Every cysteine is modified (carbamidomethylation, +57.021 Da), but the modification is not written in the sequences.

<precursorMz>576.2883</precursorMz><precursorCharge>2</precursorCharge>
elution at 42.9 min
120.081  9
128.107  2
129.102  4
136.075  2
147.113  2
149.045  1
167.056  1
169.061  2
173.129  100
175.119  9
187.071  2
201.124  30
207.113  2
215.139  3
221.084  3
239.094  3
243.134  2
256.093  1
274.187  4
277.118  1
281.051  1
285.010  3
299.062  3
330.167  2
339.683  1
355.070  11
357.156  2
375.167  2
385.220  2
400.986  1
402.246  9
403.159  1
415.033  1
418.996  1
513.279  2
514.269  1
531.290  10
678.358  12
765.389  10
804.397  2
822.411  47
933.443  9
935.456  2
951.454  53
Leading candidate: SLEGSFEQVR, 0.99
Elemental formula: C49H78N14O18
Theoretical neutral mass: 1150.5619 Da
Explained intensity: 87%
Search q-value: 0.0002
Protein match: Vitellogenin domain-containing protein (pum2, A0A8C4GTF6)
Location: 2964-2973
Taxon: Dicentrarchus labrax
Fragment matches: 175.119 [y1+] | 274.187 [y2+] | 402.246 [y3+] | 531.290 [y4+] | 678.358 [y5+] | 339.683 [y5++] | 765.389 [y6+] | 822.411 [y7+] | 951.454 [y8+] | 201.124 [b2+] | 330.167 [b3+] | 385.220 [y3-NH3+] | 513.279 [y4-H2O+] | 804.397 [y7-H2O+] | 933.443 [y8-H2O+] | 173.129 [a2+] | 169.061 [int. EG-H2O] | 187.071 [int. EG] | 215.139 [int. LE-CO] | 243.134 [int. LE] | 277.118 [int. FE] | 120.081 [imm(F)]

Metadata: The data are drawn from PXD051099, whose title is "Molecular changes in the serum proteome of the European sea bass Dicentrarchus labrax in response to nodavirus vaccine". The sample material stems from Dicentrarchus labrax. The digestion used trypsin. Instrument for these spectra: Orbitrap Exploris 480.